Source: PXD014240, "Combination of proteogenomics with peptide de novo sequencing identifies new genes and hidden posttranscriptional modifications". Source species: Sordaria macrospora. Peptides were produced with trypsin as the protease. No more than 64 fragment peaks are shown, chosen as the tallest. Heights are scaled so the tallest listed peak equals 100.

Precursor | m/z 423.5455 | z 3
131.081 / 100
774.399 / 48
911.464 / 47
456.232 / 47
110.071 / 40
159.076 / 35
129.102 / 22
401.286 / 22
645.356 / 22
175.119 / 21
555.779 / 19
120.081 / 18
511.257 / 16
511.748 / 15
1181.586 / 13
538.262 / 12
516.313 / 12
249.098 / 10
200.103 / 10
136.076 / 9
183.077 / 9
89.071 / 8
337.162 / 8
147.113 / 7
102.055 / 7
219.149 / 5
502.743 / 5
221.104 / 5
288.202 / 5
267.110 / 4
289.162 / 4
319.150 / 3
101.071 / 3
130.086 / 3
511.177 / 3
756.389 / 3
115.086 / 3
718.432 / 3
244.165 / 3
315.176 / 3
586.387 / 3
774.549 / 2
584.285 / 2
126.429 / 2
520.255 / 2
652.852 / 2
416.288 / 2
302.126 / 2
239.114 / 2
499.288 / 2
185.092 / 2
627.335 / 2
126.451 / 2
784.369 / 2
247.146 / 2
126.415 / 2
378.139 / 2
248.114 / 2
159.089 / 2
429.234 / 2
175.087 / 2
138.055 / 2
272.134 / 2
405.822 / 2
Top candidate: SAAQHEEDLLR (confident)
PTMs: none; Explained intensity: 76%; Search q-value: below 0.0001; From protein: RhoGAP group protein (SMACR_01245, A0A8S8ZDK2); Order not fixed by the main ion series: A3-Q4
Fragment annotation: y1 = 175.119, y2 = 288.202, y3 = 401.286, y4 = 516.313, y5 = 645.356, y6 = 774.399, y7 = 911.464, y7^2 = 456.232, y9^2 = 555.779, y10 = 1181.586, b2 = 159.076, y4-NH3 = 499.288, y6-H2O = 756.389, y8-H2O^2 = 511.257, y8-NH3^2 = 511.748, b5-H2O^2 = 239.114, a2 = 131.081, AQ internal = 200.103, HE-H2O internal = 249.098, HE internal = 267.110, AQH internal = 337.162, HEED internal = 511.177, imm Q = 101.071, imm E = 102.055, imm H = 110.071